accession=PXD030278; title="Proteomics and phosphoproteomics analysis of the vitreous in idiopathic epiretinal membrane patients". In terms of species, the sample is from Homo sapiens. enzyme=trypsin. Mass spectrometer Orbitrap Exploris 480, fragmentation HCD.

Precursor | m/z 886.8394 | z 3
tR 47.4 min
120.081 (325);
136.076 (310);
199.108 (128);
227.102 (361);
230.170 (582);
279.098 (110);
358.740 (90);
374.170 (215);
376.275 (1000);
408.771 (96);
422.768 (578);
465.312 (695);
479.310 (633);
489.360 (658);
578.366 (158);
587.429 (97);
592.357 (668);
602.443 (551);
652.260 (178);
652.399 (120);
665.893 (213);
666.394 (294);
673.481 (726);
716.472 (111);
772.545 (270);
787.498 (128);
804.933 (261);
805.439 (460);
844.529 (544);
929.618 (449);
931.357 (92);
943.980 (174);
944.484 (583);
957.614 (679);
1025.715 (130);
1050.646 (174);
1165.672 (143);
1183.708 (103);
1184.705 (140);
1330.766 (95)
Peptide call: (tmt)-K(tmt)EAGIPEFYDYDVALIK(tmt) [99%]
Formula: C117[13C]12H199N22[15N]3O34
Error: +1.5 ppm
Backbone bonds with an ion: 14 of 16
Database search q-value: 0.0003
From protein: Complement factor B (CFB, P00751)
Organism: Homo sapiens
Observed mass: 2657.496 Da
Annotation: 120.08 immonium F | 136.08 immonium Y | 199.11 PE-CO internal | 227.10 PE internal | 230.17 tag ion | 279.10 YD internal | 358.74 b(2)^2+ | 374.17 PEF internal | 376.28 y(1) | 422.77 b(4)^2+ | 479.31 b(5)^2+ | 489.36 y(2) | 587.43 b(1) | 592.36 b(7)^2+ | 602.44 y(3) | 652.26 PEFYD internal | 665.89 b(8)^2+ | 666.39 b(8)^2+ M+1 | 673.48 y(4) | 716.47 b(2) | 772.55 y(5) | 787.50 b(3) | 804.93 b(10)^2+ | 805.44 b(10)^2+ M+1 | 844.53 b(4) | 929.62 a(5) | 943.98 b(12)^2+ | 957.61 b(5) | 1050.65 y(7) | 1165.67 y(8) | 1183.71 b(7) | 1184.71 b(7) M+1 | 1330.77 b(8)